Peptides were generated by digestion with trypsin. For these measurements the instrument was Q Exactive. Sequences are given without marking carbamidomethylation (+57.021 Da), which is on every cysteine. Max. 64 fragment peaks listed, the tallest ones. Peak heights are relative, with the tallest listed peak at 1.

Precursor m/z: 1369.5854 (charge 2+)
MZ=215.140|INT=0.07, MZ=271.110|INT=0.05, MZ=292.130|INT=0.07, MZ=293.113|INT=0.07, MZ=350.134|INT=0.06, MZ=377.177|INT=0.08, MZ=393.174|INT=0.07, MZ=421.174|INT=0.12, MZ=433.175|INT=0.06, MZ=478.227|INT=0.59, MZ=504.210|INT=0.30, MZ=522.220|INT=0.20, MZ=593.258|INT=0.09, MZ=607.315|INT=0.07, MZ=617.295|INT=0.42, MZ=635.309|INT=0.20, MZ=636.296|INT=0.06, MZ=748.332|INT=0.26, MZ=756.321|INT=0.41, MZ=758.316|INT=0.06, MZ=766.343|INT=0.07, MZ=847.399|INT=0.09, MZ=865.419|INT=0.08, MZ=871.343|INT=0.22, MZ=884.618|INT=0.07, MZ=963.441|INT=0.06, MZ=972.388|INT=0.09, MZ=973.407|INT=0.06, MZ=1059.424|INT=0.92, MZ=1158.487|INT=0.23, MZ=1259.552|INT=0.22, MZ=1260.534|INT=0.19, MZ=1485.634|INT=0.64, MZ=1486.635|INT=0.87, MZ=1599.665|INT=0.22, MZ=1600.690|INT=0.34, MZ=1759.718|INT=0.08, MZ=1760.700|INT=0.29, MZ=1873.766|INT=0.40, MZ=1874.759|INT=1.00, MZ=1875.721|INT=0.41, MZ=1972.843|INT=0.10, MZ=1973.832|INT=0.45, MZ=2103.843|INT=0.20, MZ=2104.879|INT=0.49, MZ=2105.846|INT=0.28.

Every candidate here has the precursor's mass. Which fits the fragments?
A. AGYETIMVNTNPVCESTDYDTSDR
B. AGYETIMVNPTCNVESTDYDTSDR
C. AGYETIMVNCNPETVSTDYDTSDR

AGYETIMVNCNPETVSTDYDTSDR, choice C. In terms of matched b and y ions, the counts are 17 for A, 17 for B and 21 for C.

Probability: 0.99
Explained peaks: [(377.18, "y3"), (478.23, "y4"), (593.26, "y5"), (756.32, "y6"), (871.34, "y7"), (972.39, "y8"), (1059.42, "y9"), (1158.49, "y10"), (1259.55, "y11"), (1485.63, "y13"), (1599.67, "y14"), (1759.72, "y15"), (1873.77, "y16"), (1972.84, "y17"), (2103.84, "y18"), (292.13, "b3"), (421.17, "b4"), (522.22, "b5"), (635.31, "b6"), (766.34, "b7"), (865.42, "b8"), (504.21, "b5-18"), (617.30, "b6-18"), (748.33, "b7-18"), (847.40, "b8-18"), (607.32, "a6"), (215.14, "int. TI"), (293.11, "int. YE"), (350.13, "int. GYE"), (1486.64, "y13+i")]